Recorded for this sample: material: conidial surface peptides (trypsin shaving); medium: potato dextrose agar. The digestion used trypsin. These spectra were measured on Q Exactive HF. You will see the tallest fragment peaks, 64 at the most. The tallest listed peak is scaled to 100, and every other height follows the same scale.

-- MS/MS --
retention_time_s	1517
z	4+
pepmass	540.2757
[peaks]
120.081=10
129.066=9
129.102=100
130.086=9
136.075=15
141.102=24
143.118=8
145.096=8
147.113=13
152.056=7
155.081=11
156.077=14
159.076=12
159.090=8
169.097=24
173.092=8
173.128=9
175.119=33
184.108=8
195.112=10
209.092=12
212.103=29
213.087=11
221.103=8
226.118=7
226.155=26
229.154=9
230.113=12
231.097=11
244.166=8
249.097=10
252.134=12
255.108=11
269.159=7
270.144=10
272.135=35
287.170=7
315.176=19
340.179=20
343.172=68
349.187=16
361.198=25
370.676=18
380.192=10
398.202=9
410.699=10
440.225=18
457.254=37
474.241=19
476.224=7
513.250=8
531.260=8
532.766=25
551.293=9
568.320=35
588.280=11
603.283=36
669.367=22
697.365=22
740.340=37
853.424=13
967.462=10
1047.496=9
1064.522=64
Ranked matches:
1. RDAPKEPATQPNLHENNAR (99%)
Modified residues: none
Error: +2.9 ppm
Matched intensity: 64%
Backbone bonds with an ion: 13 of 18
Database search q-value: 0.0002
Observed mass: 2157.074 Da
Residues the ladder does not order: R1-D2, P7-T9, N16-A18
Peaks accounted for: {"y1 +R": 175.119, "y4 +NNA": 474.241, "y5 +E": 603.283, "y6 +H": 740.340, "y6++": 370.676, "y7 +L": 853.424, "y8 +N": 967.462, "y9 +P": 1064.522, "y9++": 532.766, "y10+++ +Q": 398.202, "b2 +RD": 272.135, "b3 +A": 343.172, "b4 +P": 440.225, "b5 +K": 568.320, "b6 +E": 697.365, "b6++": 349.187, "y9-NH3": 1047.496, "y10-NH3++": 588.280, "b2-NH3": 255.108, "b4-NH3++": 212.103, "b5-NH3": 551.293, "b6-H2O++": 340.179, "a3": 315.176, "a6": 669.367, "internal-AP-CO": 141.102, "internal-AT-CO": 145.096, "internal-AT-H2O": 155.081, "internal-AP": 169.097, "internal-AT": 173.092, "internal-QP": 226.118, "internal-PK": 226.155, "internal-TQ": 230.113, "internal-PAT-H2O": 252.134, "internal-PAT": 270.144, "internal-LHE": 380.192}